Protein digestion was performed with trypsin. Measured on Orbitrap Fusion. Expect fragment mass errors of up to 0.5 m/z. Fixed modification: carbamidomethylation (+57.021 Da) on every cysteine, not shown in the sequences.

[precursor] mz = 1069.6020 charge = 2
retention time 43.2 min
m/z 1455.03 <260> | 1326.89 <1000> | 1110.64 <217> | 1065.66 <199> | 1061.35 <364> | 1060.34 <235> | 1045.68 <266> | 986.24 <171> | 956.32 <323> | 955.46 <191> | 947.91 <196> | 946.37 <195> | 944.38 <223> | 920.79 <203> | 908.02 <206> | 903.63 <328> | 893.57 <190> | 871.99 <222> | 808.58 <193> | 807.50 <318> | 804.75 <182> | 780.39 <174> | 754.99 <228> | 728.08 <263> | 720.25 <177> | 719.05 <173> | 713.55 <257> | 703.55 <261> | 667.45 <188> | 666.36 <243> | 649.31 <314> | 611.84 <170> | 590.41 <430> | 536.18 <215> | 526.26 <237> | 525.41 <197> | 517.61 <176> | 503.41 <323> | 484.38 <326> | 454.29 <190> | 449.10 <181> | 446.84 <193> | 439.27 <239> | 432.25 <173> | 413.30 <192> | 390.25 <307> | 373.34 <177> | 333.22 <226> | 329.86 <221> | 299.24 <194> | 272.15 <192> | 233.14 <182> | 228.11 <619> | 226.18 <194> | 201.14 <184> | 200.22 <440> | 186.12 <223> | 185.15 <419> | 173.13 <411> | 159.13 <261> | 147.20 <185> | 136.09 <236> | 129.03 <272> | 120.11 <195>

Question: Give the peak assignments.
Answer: 147.20 -> y1, 333.22 -> y2, 390.25 -> y3, 503.41 -> y4, 590.41 -> y5, 703.55 -> y6, 1045.68 -> y10, 1326.89 -> y13, 1455.03 -> y14, 728.08 -> y14++, 920.79 -> y18++, 956.32 -> y19++, 228.11 -> b2, 299.24 -> b3, 413.30 -> b4, 484.38 -> b5, 903.63 -> b19++, 373.34 -> y3-NH3, 666.36 -> b7-H2O, 200.22 -> a2, 159.13 -> imm W

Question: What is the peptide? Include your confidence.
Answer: NIANASIKPALGDAVLSIGWK
Confidence: 99%
Other candidates: nothing close

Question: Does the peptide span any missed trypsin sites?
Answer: Missed cleavages: none.

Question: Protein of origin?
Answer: Outer membrane protein A (ompA, P57414), residues 182 to 202.

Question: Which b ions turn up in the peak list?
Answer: b2, b3, b4, b5 and b19.